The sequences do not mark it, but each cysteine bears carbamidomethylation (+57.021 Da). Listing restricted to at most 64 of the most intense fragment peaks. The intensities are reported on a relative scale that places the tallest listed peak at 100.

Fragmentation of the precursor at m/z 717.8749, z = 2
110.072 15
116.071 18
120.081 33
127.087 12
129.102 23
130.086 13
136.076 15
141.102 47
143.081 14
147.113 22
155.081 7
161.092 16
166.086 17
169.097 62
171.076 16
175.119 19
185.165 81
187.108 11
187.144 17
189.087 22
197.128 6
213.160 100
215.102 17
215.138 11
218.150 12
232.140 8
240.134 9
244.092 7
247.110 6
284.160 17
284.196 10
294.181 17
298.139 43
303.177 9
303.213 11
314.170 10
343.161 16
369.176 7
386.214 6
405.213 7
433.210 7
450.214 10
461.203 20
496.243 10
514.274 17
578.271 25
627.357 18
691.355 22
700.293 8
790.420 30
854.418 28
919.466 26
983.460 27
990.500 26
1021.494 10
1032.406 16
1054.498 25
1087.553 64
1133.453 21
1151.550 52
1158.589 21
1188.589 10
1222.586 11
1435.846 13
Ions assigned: 175.119 (y1), 232.140 (y2), 303.177 (y3), 450.214 (y4), 578.271 (y5), 691.355 (y6), 854.418 (y7), 983.460 (y8), 1054.498 (y9), 1151.550 (y10), 1222.586 (y11), 213.160 (b2), 284.196 (b3), 386.214 (y4-CH4SO), 514.274 (y5-CH4SO), 627.357 (y6-CH4SO), 790.420 (y7-CH4SO), 919.466 (y8-CH4SO), 990.500 (y9-CH4SO), 1087.553 (y10-CH4SO), 1158.589 (y11-CH4SO), 185.165 (a2), 240.134 (internal APA), 298.139 (internal PAE), 369.176 (internal APAE), 405.213 (internal YIQ), 461.203 (internal PAEY), 136.076 (imm(Y))
Best hit: VLAPAEYIQM[Oxidation]AGR
Reliability: 99%
Next best: none
Modified residues: oxidation on M10 | Formula: C63H103N17O19S | Calculated monoisotopic mass: 1433.7337 Da | Share of listed intensity explained: 55% | Bond coverage: 11 of 12 | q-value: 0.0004 | Stretches of unproven order: V1-L2

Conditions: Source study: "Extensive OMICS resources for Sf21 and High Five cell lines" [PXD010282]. The study covers Spodoptera frugiperda and Trichoplusia ni. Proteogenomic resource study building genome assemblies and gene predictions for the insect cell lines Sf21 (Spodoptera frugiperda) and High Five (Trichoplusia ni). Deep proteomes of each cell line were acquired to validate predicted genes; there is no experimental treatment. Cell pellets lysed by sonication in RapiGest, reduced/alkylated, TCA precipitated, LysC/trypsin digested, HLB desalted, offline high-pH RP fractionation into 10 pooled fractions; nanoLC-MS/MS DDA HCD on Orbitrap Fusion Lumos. Recorded for this sample: strain: Sf21; material: cells; extract: tryptic peptides, high pH reversed-phase prefractionated; method: MaxQuant Andromeda peak list, HCD FTMS. Digested with trypsin. The peak lists were processed by MaxQuant, which moves fragments of known charge to their 1+ m/z.